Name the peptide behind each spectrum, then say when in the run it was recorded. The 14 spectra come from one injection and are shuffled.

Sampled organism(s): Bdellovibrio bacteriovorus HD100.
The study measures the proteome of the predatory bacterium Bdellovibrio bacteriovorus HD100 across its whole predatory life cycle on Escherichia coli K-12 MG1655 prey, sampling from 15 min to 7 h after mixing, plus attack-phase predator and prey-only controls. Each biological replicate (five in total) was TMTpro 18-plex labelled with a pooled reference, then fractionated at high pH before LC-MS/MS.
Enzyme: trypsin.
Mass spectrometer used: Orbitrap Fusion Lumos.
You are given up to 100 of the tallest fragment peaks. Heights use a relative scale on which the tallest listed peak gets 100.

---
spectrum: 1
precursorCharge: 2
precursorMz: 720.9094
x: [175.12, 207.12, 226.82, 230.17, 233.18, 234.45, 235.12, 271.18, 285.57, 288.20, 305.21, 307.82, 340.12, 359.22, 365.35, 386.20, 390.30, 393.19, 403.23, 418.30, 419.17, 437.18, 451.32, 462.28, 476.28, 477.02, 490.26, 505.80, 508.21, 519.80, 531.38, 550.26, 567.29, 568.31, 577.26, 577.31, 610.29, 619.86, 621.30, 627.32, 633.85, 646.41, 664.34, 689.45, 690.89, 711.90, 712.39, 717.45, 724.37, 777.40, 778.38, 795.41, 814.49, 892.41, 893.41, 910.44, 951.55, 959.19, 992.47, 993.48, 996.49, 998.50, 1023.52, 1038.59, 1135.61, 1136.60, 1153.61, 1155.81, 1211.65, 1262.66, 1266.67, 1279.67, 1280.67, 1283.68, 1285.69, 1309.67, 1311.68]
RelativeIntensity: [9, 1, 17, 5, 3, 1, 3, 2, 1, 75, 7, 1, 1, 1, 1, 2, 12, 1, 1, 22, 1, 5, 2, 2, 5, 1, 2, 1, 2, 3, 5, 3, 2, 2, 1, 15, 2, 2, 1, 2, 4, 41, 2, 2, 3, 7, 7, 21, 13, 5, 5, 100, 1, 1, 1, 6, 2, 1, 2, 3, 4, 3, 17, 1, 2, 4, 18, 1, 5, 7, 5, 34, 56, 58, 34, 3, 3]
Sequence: (tmtpro)-ILDAPHSDLR (99%)
Matched peaks:
m/z 795.41: y7
m/z 288.20: y2
m/z 646.41: b3
m/z 418.30: b1
m/z 717.45: b4
m/z 1153.61: b8
m/z 1023.52: y9
m/z 577.31: b8++
m/z 724.37: y6
m/z 390.30: a1
m/z 175.12: y1
m/z 712.39: precursor-NH3++
m/z 711.90: precursor-H2O++
m/z 305.21: intact tag
m/z 910.44: y8
m/z 476.28: b6++
m/z 531.38: b2
m/z 777.40: y7-H2O
m/z 437.18: PHSD internal
m/z 778.38: y7-NH3
m/z 633.85: b9++
m/z 519.80: b7++
m/z 235.12: PH internal
m/z 550.26: PHSDL internal
m/z 271.18: y2-NH3
m/z 1135.61: b8-H2O
m/z 490.26: y4
m/z 689.45: a4
m/z 568.31: b8-H2O++
m/z 951.55: b6
m/z 610.29: y5-NH3
m/z 627.32: y5
m/z 386.20: y3-NH3
m/z 403.23: y3
m/z 893.41: y8-NH3
m/z 814.49: b5
m/z 340.12: HSD internal
m/z 393.19: APHS internal
m/z 1038.59: b7
m/z 207.12: PH-CO internal
Recorded at 53.4 min

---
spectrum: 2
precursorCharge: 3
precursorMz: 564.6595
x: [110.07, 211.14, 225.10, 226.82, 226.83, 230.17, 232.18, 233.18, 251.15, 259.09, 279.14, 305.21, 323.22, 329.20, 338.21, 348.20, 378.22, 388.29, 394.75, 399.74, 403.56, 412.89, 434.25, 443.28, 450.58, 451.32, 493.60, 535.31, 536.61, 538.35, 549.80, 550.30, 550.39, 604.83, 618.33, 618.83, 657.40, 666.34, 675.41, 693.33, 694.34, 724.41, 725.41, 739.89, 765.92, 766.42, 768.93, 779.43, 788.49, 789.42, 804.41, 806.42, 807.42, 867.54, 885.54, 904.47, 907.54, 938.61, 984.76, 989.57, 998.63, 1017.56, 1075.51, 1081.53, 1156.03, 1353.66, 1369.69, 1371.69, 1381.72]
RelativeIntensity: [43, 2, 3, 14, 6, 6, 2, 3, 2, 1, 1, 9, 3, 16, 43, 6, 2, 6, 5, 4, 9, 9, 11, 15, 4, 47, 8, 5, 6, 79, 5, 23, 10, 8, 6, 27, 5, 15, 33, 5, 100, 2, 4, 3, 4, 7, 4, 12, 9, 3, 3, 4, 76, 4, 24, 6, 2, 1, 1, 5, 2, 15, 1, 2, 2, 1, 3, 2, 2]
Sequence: (tmtpro)-EEMIPLHSK(tmtpro) (99%)
Matched peaks:
m/z 694.34: b3
m/z 538.35: y2
m/z 807.42: b4
m/z 451.32: y1
m/z 338.21: y3++
m/z 110.07: imm H
m/z 675.41: y3
m/z 885.54: y5
m/z 329.20: y3-H2O++
m/z 1017.56: b6
m/z 443.28: y5++
m/z 666.34: a3
m/z 779.43: a4
m/z 434.25: b1
m/z 788.49: y4
m/z 305.21: intact tag
m/z 904.47: b5
m/z 348.20: PLH internal
m/z 535.31: a2
m/z 657.40: y3-H2O
m/z 989.57: a6
m/z 394.75: y4++
m/z 867.54: y5-H2O
m/z 225.10: HS internal
m/z 789.42: b4-H2O
m/z 998.63: y6
m/z 251.15: LH internal
m/z 211.14: IP internal
Recorded at 57.5 min

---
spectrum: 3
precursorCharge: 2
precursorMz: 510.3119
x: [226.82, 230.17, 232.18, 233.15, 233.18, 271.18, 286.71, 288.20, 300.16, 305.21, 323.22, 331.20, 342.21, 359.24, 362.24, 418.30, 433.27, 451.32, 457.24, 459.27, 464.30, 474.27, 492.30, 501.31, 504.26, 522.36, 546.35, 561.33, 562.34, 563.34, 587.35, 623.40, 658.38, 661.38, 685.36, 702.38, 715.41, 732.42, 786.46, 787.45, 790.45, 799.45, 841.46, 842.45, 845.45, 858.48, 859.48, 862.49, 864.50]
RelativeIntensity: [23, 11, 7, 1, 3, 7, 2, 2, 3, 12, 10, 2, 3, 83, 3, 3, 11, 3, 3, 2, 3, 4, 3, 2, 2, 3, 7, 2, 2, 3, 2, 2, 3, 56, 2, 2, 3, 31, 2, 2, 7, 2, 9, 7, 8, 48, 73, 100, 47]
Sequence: (tmtpro)-GALDALR (98%)
Matched peaks:
m/z 359.24: y3
m/z 661.38: b4
m/z 732.42: b5
m/z 305.21: intact tag
m/z 433.27: b2
m/z 546.35: b3
m/z 271.18: y2-NH3
m/z 474.27: y4
m/z 457.24: y4-NH3
m/z 342.21: y3-NH3
m/z 300.16: ALD internal
m/z 658.38: y6
m/z 362.24: b1
m/z 288.20: y2
m/z 587.35: y5
m/z 501.31: precursor-H2O++
Recorded at 53.8 min

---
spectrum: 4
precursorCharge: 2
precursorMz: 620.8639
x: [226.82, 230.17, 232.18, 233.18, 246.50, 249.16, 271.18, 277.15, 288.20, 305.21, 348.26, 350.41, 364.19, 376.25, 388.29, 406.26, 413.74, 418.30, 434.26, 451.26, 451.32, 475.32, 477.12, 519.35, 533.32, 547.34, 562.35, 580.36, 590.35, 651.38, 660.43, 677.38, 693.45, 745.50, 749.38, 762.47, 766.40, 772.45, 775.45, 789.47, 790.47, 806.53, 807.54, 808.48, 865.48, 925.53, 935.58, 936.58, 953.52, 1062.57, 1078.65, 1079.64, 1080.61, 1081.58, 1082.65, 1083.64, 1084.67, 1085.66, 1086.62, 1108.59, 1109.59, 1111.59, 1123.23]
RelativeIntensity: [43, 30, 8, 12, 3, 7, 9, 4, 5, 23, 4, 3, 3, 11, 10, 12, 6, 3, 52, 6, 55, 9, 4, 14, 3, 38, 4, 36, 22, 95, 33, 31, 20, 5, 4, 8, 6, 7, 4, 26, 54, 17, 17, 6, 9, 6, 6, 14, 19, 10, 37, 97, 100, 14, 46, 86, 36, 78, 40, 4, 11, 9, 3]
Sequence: (tmtpro)-AVDSIYIR (99%)
Matched peaks:
m/z 651.38: y5
m/z 790.47: b5
m/z 677.38: b4
m/z 305.21: intact tag
m/z 590.35: b3
m/z 953.52: b6
m/z 376.25: b1
m/z 865.48: y7
m/z 271.18: y2-NH3
m/z 475.32: b2
m/z 762.47: a5
m/z 772.45: b5-H2O
m/z 766.40: y6
m/z 451.26: y3
m/z 925.53: a6
m/z 288.20: y2
m/z 562.35: a3
m/z 348.26: a1
m/z 749.38: y6-NH3
m/z 364.19: SIY internal
Recorded at 59.4 min

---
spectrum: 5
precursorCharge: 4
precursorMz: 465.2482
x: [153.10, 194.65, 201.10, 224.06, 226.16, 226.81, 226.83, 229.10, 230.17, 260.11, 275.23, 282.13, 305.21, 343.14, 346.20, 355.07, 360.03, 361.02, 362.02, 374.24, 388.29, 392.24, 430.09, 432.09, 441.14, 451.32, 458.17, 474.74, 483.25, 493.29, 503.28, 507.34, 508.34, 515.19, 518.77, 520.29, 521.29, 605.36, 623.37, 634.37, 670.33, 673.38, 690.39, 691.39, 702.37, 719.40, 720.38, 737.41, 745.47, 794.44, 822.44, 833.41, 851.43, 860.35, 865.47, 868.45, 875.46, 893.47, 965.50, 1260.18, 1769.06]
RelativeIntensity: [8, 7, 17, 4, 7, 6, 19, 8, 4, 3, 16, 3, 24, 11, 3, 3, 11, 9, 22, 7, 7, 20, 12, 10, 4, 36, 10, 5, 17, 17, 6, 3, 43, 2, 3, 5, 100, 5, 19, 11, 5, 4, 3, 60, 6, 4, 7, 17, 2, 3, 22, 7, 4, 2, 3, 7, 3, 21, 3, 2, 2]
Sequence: (tmtpro)-SELGMAPMNDGK(tmtpro) (99%)
Matched peaks:
m/z 521.29: b2
m/z 691.39: b4
m/z 508.34: y2
m/z 451.32: y1
m/z 305.21: intact tag
m/z 822.44: b5
m/z 893.47: b6
m/z 392.24: b1
m/z 623.37: y3
m/z 493.29: a2
m/z 483.25: y6++
m/z 201.10: PM-CO internal
m/z 737.41: y4
m/z 634.37: b3
m/z 343.14: PMN internal
m/z 458.17: PMND internal
m/z 229.10: PM internal
m/z 720.38: y4-NH3
m/z 226.16: y1++
m/z 868.45: y5
m/z 503.28: b2-H2O
m/z 474.74: y6-NH3++
m/z 605.36: y3-H2O
m/z 719.40: y4-H2O
m/z 673.38: b4-H2O
m/z 851.43: y5-NH3
m/z 875.46: b6-H2O
m/z 518.77: y7++
m/z 794.44: a5
m/z 865.47: a6
m/z 260.11: GMA internal
m/z 965.50: y6
m/z 515.19: PMNDG internal
Recorded at 60.2 min

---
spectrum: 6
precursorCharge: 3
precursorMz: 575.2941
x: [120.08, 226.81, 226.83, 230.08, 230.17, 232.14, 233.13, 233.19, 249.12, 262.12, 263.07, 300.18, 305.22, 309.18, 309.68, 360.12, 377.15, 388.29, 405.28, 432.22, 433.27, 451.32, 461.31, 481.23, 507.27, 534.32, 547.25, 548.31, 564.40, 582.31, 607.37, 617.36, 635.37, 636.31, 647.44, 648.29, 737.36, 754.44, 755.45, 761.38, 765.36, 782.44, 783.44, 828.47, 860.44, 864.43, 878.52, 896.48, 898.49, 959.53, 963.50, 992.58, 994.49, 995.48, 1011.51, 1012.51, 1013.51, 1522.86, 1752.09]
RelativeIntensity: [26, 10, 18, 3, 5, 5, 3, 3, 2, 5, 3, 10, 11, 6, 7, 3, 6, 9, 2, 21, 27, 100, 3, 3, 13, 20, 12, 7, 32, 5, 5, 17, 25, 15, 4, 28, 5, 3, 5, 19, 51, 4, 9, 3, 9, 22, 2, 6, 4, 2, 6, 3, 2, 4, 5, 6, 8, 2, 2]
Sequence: (tmtpro)-SDEEVVLTDAEGR (99%)
Matched peaks:
m/z 765.36: b4
m/z 648.29: y6
m/z 864.43: b5
m/z 432.22: y4
m/z 761.38: y7
m/z 636.31: b3
m/z 507.27: b2
m/z 547.25: y5
m/z 305.22: intact tag
m/z 860.44: y8
m/z 963.50: b6
m/z 232.14: y2
m/z 737.36: a4
Recorded at 54.4 min

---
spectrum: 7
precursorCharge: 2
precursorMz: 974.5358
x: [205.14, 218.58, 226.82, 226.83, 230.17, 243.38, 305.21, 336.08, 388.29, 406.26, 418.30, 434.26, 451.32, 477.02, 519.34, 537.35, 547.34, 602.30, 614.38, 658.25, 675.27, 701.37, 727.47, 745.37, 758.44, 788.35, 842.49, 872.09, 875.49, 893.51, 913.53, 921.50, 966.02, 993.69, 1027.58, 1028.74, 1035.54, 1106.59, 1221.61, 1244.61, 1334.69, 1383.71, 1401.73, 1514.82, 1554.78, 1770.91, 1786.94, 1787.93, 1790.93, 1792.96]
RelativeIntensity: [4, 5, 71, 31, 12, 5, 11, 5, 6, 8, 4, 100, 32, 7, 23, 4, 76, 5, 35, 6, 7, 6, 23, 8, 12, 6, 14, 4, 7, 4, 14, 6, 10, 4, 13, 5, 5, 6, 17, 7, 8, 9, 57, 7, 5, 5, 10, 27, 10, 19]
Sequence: (tmtpro)-EIPNYNADLYK(tmtpro) (99%)
Matched peaks:
m/z 434.26: b1
m/z 547.34: b2
m/z 1401.73: y9
m/z 614.38: y2
m/z 451.32: y1
m/z 519.34: a2
m/z 727.47: y3
m/z 1221.61: b8
m/z 913.53: y5
m/z 842.49: y4
m/z 1027.58: y6
m/z 758.44: b4
m/z 305.21: intact tag
m/z 966.02: precursor-NH3++
m/z 1383.71: y9-H2O
m/z 1334.69: b9
m/z 406.26: a1
m/z 675.27: PNYNAD internal
m/z 1514.82: y10
m/z 701.37: y9++
m/z 921.50: b5
m/z 1106.59: b7
m/z 1035.54: b6
m/z 893.51: a5
Recorded at 66.4 min

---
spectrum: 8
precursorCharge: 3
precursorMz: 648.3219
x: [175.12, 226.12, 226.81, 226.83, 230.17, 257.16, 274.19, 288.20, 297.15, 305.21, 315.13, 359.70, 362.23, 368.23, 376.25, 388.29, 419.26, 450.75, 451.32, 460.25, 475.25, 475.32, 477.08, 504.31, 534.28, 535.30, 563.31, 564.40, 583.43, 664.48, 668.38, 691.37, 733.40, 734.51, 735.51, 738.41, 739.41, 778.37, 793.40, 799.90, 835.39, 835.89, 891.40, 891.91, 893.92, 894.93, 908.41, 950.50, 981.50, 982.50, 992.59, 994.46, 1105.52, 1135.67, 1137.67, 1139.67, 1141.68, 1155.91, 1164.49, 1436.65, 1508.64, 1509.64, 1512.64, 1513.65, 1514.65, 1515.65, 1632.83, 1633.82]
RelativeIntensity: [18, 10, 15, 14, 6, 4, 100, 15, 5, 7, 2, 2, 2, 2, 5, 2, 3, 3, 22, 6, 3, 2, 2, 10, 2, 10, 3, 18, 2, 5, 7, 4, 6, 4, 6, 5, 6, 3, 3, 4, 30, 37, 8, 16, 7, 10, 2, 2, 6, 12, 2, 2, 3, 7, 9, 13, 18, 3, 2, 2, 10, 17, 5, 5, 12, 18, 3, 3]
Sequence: (tmtpro)-NSGQMGDRFWADVR (99%)
Matched peaks:
m/z 274.19: y2
m/z 835.89: b12++ 13C
m/z 835.39: b12++
m/z 175.12: y1
m/z 305.21: intact tag
m/z 460.25: y4
m/z 691.37: b4
m/z 257.16: y2-NH3
m/z 563.31: b3
m/z 419.26: b1
m/z 475.25: y7++
m/z 793.40: y6
m/z 994.46: b7
Recorded at 60.6 min

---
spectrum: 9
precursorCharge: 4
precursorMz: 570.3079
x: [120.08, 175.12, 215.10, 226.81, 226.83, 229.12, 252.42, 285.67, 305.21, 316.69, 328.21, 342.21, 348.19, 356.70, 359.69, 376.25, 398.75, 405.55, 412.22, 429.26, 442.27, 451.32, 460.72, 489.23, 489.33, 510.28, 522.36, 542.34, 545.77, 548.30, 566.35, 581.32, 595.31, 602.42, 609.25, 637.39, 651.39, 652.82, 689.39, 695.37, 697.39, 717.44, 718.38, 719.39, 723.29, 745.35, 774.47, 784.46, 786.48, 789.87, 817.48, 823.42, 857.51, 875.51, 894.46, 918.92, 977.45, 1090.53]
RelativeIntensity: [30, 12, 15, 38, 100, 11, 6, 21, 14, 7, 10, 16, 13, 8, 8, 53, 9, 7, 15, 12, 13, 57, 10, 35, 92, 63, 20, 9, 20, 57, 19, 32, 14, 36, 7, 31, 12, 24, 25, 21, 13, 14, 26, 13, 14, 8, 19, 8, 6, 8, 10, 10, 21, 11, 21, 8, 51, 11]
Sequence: (tmtpro)-ALLDGTVDVIGSDHAPHTR (99%)
Matched peaks:
m/z 489.33: b2
m/z 510.28: y4
m/z 376.25: b1
m/z 977.45: y9
m/z 602.42: b3
m/z 489.23: y9++
m/z 581.32: y5
m/z 718.38: y6
m/z 652.82: y12++
m/z 857.51: b6-H2O
m/z 545.77: y10++
m/z 774.47: b5
m/z 215.10: VD internal
m/z 595.31: y11++
m/z 717.44: b4
m/z 305.21: intact tag
m/z 175.12: y1
m/z 1090.53: y10
m/z 875.51: b6
m/z 229.12: LD internal
m/z 460.72: y8++
m/z 359.69: y6++
Recorded at 66.7 min

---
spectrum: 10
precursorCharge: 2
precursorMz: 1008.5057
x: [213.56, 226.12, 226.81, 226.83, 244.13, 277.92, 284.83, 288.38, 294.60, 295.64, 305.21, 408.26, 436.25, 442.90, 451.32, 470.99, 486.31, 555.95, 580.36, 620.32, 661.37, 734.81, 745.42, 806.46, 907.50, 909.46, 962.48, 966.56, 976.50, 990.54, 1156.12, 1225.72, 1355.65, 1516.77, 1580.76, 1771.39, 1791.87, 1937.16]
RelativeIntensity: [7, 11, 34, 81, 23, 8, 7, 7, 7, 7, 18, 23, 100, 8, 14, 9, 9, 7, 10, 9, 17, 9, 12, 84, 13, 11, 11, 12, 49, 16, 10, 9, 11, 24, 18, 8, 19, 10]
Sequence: (tmtpro)-MPQWDM(ox)TPEEK(tmtpro) (99%)
Matched peaks:
m/z 436.25: b1
m/z 806.46: y4
m/z 976.50: precursor-CH4SO++
m/z 1516.77: y10-CH4SO
m/z 408.26: a1
m/z 305.21: intact tag
m/z 1580.76: y10
m/z 661.37: b3
m/z 990.54: y6-CH4SO
m/z 451.32: y1
m/z 907.50: y5
m/z 962.48: b5
m/z 226.12: PQ internal
m/z 1355.65: y8
m/z 580.36: y2
Recorded at 64.3 min

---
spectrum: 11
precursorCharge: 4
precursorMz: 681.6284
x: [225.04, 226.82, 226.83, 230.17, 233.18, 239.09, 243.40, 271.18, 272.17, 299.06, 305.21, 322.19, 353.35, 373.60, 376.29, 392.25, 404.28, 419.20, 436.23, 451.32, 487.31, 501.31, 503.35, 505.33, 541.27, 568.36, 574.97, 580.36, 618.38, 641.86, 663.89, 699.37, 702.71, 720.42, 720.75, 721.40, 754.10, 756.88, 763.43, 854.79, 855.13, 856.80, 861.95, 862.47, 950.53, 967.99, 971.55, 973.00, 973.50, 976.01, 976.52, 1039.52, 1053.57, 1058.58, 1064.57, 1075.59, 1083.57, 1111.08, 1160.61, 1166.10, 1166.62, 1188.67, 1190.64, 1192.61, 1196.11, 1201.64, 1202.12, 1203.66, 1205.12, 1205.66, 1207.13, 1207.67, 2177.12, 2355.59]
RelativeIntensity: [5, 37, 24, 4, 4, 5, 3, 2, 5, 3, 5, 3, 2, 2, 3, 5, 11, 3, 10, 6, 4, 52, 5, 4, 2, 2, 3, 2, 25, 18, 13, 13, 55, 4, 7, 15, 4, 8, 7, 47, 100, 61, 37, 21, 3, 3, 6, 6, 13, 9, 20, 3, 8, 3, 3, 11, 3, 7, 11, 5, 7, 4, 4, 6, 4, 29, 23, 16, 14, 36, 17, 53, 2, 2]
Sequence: (tmtpro)-VVDGLGRPLDDK(tmtpro)GEVENFR (99%)
Matched peaks:
m/z 702.71: y16+++
m/z 501.31: b7++
m/z 861.95: y12++
m/z 618.38: b3
m/z 641.86: y8++
m/z 721.40: b11++
m/z 663.89: b10++
m/z 699.37: y9++
m/z 404.28: b1
m/z 1160.61: y18++
m/z 436.23: y3
m/z 756.88: y10++
m/z 1053.57: y16++
m/z 1111.08: y17++
m/z 720.75: b15+++ 13C
m/z 763.43: b16+++
m/z 305.21: intact tag
m/z 503.35: b2
m/z 720.42: b15+++
m/z 419.20: y3-NH3
m/z 322.19: y2
m/z 574.97: y12+++
m/z 376.29: a1
Recorded at 66.0 min

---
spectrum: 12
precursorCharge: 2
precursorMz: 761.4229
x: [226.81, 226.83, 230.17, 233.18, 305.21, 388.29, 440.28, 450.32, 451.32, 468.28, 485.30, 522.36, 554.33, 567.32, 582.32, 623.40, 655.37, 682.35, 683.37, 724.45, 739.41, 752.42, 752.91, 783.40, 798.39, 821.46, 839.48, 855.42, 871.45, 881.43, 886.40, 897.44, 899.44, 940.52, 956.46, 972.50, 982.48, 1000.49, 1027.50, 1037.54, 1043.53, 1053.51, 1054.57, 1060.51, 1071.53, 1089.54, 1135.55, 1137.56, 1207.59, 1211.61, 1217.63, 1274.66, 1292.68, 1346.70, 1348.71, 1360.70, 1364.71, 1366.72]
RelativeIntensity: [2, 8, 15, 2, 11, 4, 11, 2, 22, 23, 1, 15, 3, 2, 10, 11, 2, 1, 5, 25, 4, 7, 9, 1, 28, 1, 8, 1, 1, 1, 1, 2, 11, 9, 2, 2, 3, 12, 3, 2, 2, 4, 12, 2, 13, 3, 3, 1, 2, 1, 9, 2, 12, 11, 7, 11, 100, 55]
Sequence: (tmtpro)-YNTDTTAK(tmtpro) (99%)
Matched peaks:
m/z 798.39: b4
m/z 724.45: y4
m/z 468.28: b1
m/z 451.32: y1
m/z 522.36: y2
m/z 1071.53: b7
m/z 1000.49: b6
m/z 1054.57: y7
m/z 899.44: b5
m/z 305.21: intact tag
m/z 440.28: a1
m/z 623.40: y3
m/z 582.32: b2
m/z 752.91: precursor-NH3++
m/z 940.52: y6
m/z 839.48: y5
m/z 752.42: precursor-H2O++
m/z 683.37: b3
m/z 1053.51: b7-H2O
m/z 982.48: b6-H2O
m/z 554.33: a2
m/z 1043.53: a7
m/z 655.37: a3
m/z 1037.54: y7-NH3
m/z 972.50: a6
m/z 881.43: b5-H2O
m/z 871.45: a5
m/z 821.46: y5-H2O
Recorded at 40.0 min

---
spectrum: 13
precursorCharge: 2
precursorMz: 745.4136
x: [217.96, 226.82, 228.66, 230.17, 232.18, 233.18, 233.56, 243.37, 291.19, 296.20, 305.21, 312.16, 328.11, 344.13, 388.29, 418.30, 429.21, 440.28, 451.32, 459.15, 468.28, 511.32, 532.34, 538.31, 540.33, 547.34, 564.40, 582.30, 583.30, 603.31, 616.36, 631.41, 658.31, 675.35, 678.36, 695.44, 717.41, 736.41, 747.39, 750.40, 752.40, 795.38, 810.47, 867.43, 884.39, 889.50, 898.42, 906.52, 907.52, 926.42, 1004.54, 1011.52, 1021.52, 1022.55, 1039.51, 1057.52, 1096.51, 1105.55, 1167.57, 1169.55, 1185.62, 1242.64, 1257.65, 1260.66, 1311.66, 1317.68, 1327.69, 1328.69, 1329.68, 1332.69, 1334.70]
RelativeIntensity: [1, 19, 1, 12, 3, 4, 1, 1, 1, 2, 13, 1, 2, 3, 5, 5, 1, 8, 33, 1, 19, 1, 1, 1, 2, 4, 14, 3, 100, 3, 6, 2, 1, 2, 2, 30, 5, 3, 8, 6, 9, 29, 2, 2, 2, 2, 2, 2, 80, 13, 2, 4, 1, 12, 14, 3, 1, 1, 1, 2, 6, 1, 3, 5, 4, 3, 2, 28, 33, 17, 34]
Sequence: (tmtpro)-YDPDMLK(tmtpro) (99%)
Matched peaks:
m/z 583.30: b2
m/z 907.52: y5
m/z 451.32: y1
m/z 695.44: y3
m/z 795.38: b4
m/z 468.28: b1
m/z 564.40: y2
m/z 1039.51: b6
m/z 305.21: intact tag
m/z 926.42: b5
m/z 1022.55: y6
m/z 440.28: a1
m/z 1011.52: a6
m/z 736.41: precursor-H2O++
m/z 344.13: PDM internal
m/z 328.11: DPD internal
m/z 810.47: y4
m/z 889.50: y5-H2O
m/z 1004.54: y6-H2O
m/z 459.15: DPDM internal
Recorded at 63.7 min

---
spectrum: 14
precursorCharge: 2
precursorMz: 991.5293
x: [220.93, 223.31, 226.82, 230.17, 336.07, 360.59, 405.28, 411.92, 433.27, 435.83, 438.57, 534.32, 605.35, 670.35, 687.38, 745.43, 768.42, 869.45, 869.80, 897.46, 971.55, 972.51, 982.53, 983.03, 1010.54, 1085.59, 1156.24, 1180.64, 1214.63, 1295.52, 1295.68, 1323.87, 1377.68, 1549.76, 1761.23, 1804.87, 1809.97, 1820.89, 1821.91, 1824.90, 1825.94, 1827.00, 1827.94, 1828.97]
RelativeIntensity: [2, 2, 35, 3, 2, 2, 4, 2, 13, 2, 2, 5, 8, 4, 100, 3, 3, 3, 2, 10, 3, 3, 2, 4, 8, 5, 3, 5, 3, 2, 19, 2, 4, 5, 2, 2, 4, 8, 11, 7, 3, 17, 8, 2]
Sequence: (tmtpro)-QTAYELGLDPASLSGR (99%)
Matched peaks:
m/z 687.38: y7
m/z 1295.68: b9
m/z 433.27: b1
m/z 897.46: b5
m/z 1010.54: b6
m/z 605.35: b3
m/z 1549.76: y15
m/z 534.32: b2
m/z 1085.59: y11
m/z 1180.64: b8
m/z 670.35: y7-NH3
m/z 983.03: precursor-NH3++
m/z 405.28: a1
m/z 1377.68: y13
m/z 972.51: y10
m/z 768.42: b4
m/z 1214.63: y12
m/z 982.53: precursor-H2O++
Recorded at 72.1 min